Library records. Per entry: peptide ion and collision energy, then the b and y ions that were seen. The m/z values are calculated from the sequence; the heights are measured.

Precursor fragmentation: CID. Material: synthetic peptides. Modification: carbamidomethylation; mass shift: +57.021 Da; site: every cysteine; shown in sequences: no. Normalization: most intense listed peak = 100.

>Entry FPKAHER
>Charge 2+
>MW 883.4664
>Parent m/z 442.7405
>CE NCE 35
[369.206] 100 [y(6)^2]; [320.680] 94 [y(5)^2]; [512.258] 46 [y(4)]; [640.353] 34 [y(5)]; [175.119] 17 [y(1)];
[710.362] 10 [b(6)]; [245.128] 9 [b(2)]; [373.223] 7 [b(3)]; [304.162] 5 [y(2)]; [737.405] 5 [y(6)];
[355.685] 3 [b(6)^2]; [581.319] 2 [b(5)]

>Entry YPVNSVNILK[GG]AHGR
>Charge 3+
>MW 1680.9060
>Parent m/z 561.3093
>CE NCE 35
[711.402] 100 [y(12)^2]; [661.868] 29 [y(11)^2]; [759.929] 26 [y(13)^2]; [440.236] 16 [y(4)]; [604.847] 15 [y(10)^2];
[682.374] 15 [y(5)]; [261.123] 14 [b(2)]; [369.199] 8 [y(3)]; [511.796] 6 [y(8)^2]; [795.458] 6 [y(6)];
[232.140] 5 [y(2)]; [398.233] 5 [y(6)^2]; [474.235] 5 [b(4)]; [774.378] 5 [b(7)]; [341.691] 4 [y(5)^2];
[725.894] 4 [b(12)^2]; [360.192] 3 [b(3)]; [454.775] 3 [y(7)^2]; [754.404] 3 [b(13)^2]; [887.462] 3 [b(8)];
[621.846] 2 [b(10)^2]; [660.335] 2 [b(6)]; [175.119] 1 [y(1)]; [185.103] 1 [y(3)^2]; [657.364] 1 [b(11)^2];
[908.542] 1 [y(7)]; [1000.546] 1 [b(9)]; [1022.585] 1 [y(8)]

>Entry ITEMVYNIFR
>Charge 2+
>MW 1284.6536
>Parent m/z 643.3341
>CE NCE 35
[712.378] 100 [y(5)]; [811.446] 37 [y(6)]; [574.291] 36 [b(5)]; [1071.529] 34 [y(8)]; [322.187] 31 [y(2)];
[549.314] 29 [y(4)]; [942.487] 28 [y(7)]; [964.481] 16 [b(8)]; [536.268] 15 [y(8)^2]; [435.271] 12 [y(3)];
[475.222] 12 [b(4)]; [344.182] 10 [b(3)]; [737.354] 10 [b(6)]; [586.792] 8 [y(9)^2]; [1111.549] 8 [b(9)];
[215.139] 7 [b(2)]; [851.397] 5 [b(7)]; [1172.577] 5 [y(9)]

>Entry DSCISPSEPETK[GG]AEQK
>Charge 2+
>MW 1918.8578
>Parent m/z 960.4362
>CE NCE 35
[1357.659] 100 [y(11)]; [1044.532] 91 [y(8)]; [1444.691] 50 [y(12)]; [723.314] 31 [b(12)^2]; [902.923] 27 [y(15)^2];
[876.340] 25 [b(8)]; [1445.621] 23 [b(12)]; [679.333] 20 [y(11)^2]; [563.213] 13 [b(5)]; [818.437] 13 [y(6)];
[859.407] 12 [y(14)^2]; [1173.575] 9 [y(9)]; [717.389] 8 [y(5)]; [363.097] 7 [b(3)]; [475.251] 7 [y(4)];
[779.391] 7 [y(13)^2]; [476.181] 6 [b(4)]; [1260.607] 6 [y(10)]; [1645.701] 6 [b(14)]; [1516.658] 4 [b(13)];
[522.770] 3 [y(8)^2]; [1557.776] 3 [y(13)]; [404.214] 2 [y(3)]; [747.298] 2 [b(7)]; [1102.436] 2 [b(10)];
[1203.483] 2 [b(11)]; [1773.760] 2 [b(15)]; [630.807] 1 [y(10)^2]; [887.383] 1 [b(15)^2]; [947.479] 1 [y(7)]

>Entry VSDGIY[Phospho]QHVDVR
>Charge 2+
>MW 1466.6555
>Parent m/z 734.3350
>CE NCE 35
[583.771] 100 [y(9)^2]; [1194.483] 80 [b(10)]; [274.187] 67 [y(2)]; [996.430] 46 [y(7)]; [641.285] 44 [y(10)^2];
[1079.456] 20 [b(9)]; [625.342] 19 [y(5)]; [389.214] 18 [y(3)]; [684.801] 18 [y(11)^2]; [753.400] 14 [y(6)];
[488.283] 10 [y(4)]; [715.270] 10 [b(6)]; [980.387] 10 [b(8)]; [472.240] 9 [b(5)]; [1293.551] 8 [b(11)];
[359.156] 7 [b(4)]; [555.261] 7 [y(8)^2]; [843.328] 7 [b(7)]; [498.719] 5 [y(7)^2]; [1166.535] 5 [y(9)];
[597.745] 4 [b(10)^2]; [490.697] 3 [b(8)^2]; [540.232] 3 [b(9)^2]; [647.279] 3 [b(11)^2]; [1109.514] 3 [y(8)];
[302.135] 2 [b(3)]; [377.204] 2 [y(6)^2]; [1281.562] 2 [y(10)]

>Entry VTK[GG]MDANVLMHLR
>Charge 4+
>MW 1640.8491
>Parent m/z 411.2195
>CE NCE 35
[481.252] 100 [y(11)^3]; [514.934] 65 [y(12)^3]; [477.271] 38 [y(8)^2]; [534.785] 24 [y(9)^2]; [441.753] 22 [y(7)^2];
[384.731] 17 [y(6)^2]; [335.197] 15 [y(5)^2]; [600.305] 14 [y(10)^2]; [345.168] 13 [b(5)^2]; [201.123] 12 [b(2)];
[288.203] 7 [y(2)]; [400.539] 7 [y(10)^3]; [380.687] 6 [b(6)^2]; [556.302] 6 [y(4)]; [213.135] 5 [y(3)^2];
[425.262] 5 [y(3)]; [669.386] 5 [y(5)]; [278.655] 4 [y(4)^2]; [318.517] 4 [y(8)^3]; [356.859] 4 [y(9)^3];
[443.261] 4 [b(3)]; [487.242] 4 [b(8)^2]; [175.119] 2 [y(1)]; [186.106] 2 [y(4)^3]; [294.837] 2 [y(7)^3];
[437.708] 2 [b(7)^2]; [489.920] 2 [b(12)^3]; [574.302] 2 [b(4)]; [689.329] 2 [b(5)]; [543.784] 1 [b(9)^2];
[874.409] 1 [b(7)]

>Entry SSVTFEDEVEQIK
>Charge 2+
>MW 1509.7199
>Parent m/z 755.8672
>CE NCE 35
[989.479] 100 [y(8)]; [1136.547] 71 [y(9)]; [860.436] 66 [y(7)]; [517.298] 62 [y(4)]; [1237.595] 59 [y(10)];
[1364.622] 50 [b(12)]; [668.835] 38 [y(11)^2]; [616.366] 27 [y(5)]; [994.436] 24 [b(9)]; [619.301] 23 [y(10)^2];
[1251.538] 21 [b(11)]; [1123.479] 20 [b(10)]; [388.255] 19 [y(3)]; [375.187] 16 [b(4)]; [745.409] 14 [y(6)];
[651.298] 11 [b(6)]; [260.197] 9 [y(2)]; [895.368] 8 [b(8)]; [522.256] 7 [b(5)]; [274.140] 3 [b(3)];
[568.777] 3 [y(9)^2]; [766.325] 3 [b(7)]; [1336.663] 3 [y(11)]; [712.351] 2 [y(12)^2]

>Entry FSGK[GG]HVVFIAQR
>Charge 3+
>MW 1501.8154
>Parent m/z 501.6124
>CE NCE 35
[634.367] 100 [y(5)]; [435.235] 76 [b(7)^2]; [678.381] 41 [y(11)^2]; [487.299] 38 [y(4)]; [385.701] 34 [b(6)^2];
[374.215] 30 [y(3)]; [733.436] 26 [y(6)]; [565.311] 21 [b(9)^2]; [485.285] 15 [y(8)^2]; [600.830] 14 [b(10)^2];
[671.326] 10 [b(5)]; [770.394] 8 [b(6)]; [235.108] 7 [b(2)]; [317.687] 7 [y(5)^2]; [606.354] 7 [y(9)^2];
[869.463] 7 [b(7)]; [303.178] 5 [y(2)]; [664.859] 5 [b(11)^2]; [367.221] 4 [y(6)^2]; [832.504] 4 [y(7)];
[175.119] 3 [y(1)]; [244.153] 3 [y(4)^2]; [336.167] 3 [b(5)^2]; [416.756] 3 [y(7)^2]; [508.769] 3 [b(8)^2];
[267.637] 2 [b(4)^2]; [534.267] 2 [b(4)]; [969.563] 1 [y(8)]; [1016.531] 1 [b(8)]

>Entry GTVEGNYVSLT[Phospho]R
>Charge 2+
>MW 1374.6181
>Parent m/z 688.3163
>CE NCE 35
[556.249] 100 [y(4)]; [655.317] 70 [y(5)]; [989.445] 65 [y(8)]; [609.282] 41 [y(10)^2]; [818.381] 33 [y(6)];
[1118.488] 20 [y(9)]; [932.424] 18 [y(7)]; [387.187] 15 [b(4)]; [820.384] 15 [b(8)]; [559.748] 12 [y(9)^2];
[258.145] 11 [b(3)]; [721.315] 9 [b(7)]; [469.217] 8 [y(3)]; [558.252] 8 [b(6)]; [659.806] 7 [y(11)^2];
[1020.500] 7 [b(10)]; [356.133] 6 [y(2)]; [444.209] 3 [b(5)]; [495.226] 3 [y(8)^2]; [907.416] 3 [b(9)];
[1201.514] 2 [b(11)]; [1217.556] 1 [y(10)]

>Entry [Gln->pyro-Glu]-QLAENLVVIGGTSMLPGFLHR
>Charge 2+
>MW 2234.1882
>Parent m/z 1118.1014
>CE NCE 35
[652.330] 100 [b(6)]; [1272.652] 77 [y(12)]; [726.405] 66 [y(6)]; [751.398] 46 [b(7)]; [1385.736] 44 [y(13)];
[1484.804] 34 [y(14)]; [850.467] 28 [b(8)]; [1215.630] 16 [y(11)]; [839.489] 14 [y(7)]; [1057.561] 13 [y(9)];
[539.246] 11 [b(5)]; [963.551] 11 [b(9)]; [970.529] 9 [y(8)]; [1583.873] 7 [y(15)]; [1158.609] 6 [y(10)];
[425.262] 5 [y(3)]; [1006.043] 5 [y(19)^2]; [1178.642] 4 [b(12)]; [1077.594] 3 [b(11)]; [629.352] 2 [y(5)];
[792.440] 2 [y(15)^2]; [1020.572] 2 [b(10)]; [572.330] 1 [y(4)]; [693.372] 1 [y(13)^2]; [742.906] 1 [y(14)^2];
[848.982] 1 [y(16)^2]; [1509.798] 1 [b(15)]; [1696.957] 1 [y(16)]

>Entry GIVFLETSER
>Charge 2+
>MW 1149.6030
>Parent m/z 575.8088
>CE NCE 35
[881.436] 100 [y(7)]; [621.284] 85 [y(5)]; [490.756] 70 [y(8)^2]; [734.368] 60 [y(6)]; [530.334] 59 [b(5)];
[492.241] 48 [y(4)]; [659.376] 35 [b(6)]; [391.194] 34 [y(3)]; [270.181] 32 [b(3)]; [980.505] 27 [y(8)];
[760.424] 26 [b(7)]; [417.250] 22 [b(4)]; [547.298] 21 [y(9)^2]; [304.162] 20 [y(2)]; [847.456] 14 [b(8)];
[441.222] 9 [y(7)^2]; [171.113] 5 [b(2)]; [976.499] 5 [b(9)]; [175.119] 4 [y(1)]

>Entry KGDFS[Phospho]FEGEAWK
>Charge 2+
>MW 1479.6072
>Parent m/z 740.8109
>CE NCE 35
[648.253] 100 [y(10)^2]; [590.293] 20 [y(5)]; [719.336] 14 [y(6)]; [866.404] 11 [y(7)]; [404.229] 9 [y(3)];
[1148.430] 8 [b(10)]; [517.205] 7 [y(8)^2]; [1334.509] 7 [b(11)]; [301.151] 6 [b(3)]; [333.192] 6 [y(2)];
[615.217] 6 [b(5)]; [891.328] 6 [b(7)]; [1077.392] 6 [b(9)]; [1352.520] 6 [y(11)]; [448.219] 5 [b(4)];
[1033.403] 5 [y(8)]; [1180.471] 5 [y(9)]; [762.286] 4 [b(6)]; [533.272] 3 [y(4)]; [539.200] 3 [b(9)^2];
[667.758] 3 [b(11)^2]; [676.763] 3 [y(11)^2]; [433.706] 1 [y(7)^2]; [948.350] 1 [b(8)]; [1295.498] 1 [y(10)]

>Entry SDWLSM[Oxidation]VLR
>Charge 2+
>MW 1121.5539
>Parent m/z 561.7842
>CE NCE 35
[621.339] 100 [y(5)]; [460.755] 97 [y(7)^2]; [734.423] 42 [y(6)]; [389.146] 39 [b(3)]; [502.230] 34 [b(4)];
[948.450] 30 [b(8)]; [288.203] 15 [y(2)]; [534.307] 15 [y(4)]; [835.365] 13 [b(7)]; [920.502] 13 [y(7)];
[175.119] 12 [y(1)]; [387.271] 10 [y(3)]; [589.262] 6 [b(5)]; [736.297] 6 [b(6)]; [203.066] 3 [b(2)];
[518.268] 3 [y(8)^2]

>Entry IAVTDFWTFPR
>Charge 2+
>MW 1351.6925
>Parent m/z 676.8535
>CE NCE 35
[1069.510] 100 [y(8)]; [584.793] 85 [y(9)^2]; [419.240] 84 [y(3)]; [706.367] 70 [y(5)]; [520.288] 65 [y(4)];
[968.462] 59 [y(7)]; [853.436] 55 [y(6)]; [272.172] 48 [y(2)]; [1168.579] 48 [y(9)]; [934.467] 35 [b(8)];
[1081.535] 35 [b(9)]; [833.419] 27 [b(7)]; [647.340] 26 [b(6)]; [500.271] 20 [b(5)]; [620.311] 16 [y(10)^2];
[284.197] 13 [b(3)]; [385.245] 11 [b(4)]; [1239.616] 6 [y(10)]; [535.259] 5 [y(8)^2]; [1178.588] 5 [b(10)];
[484.735] 2 [y(7)^2]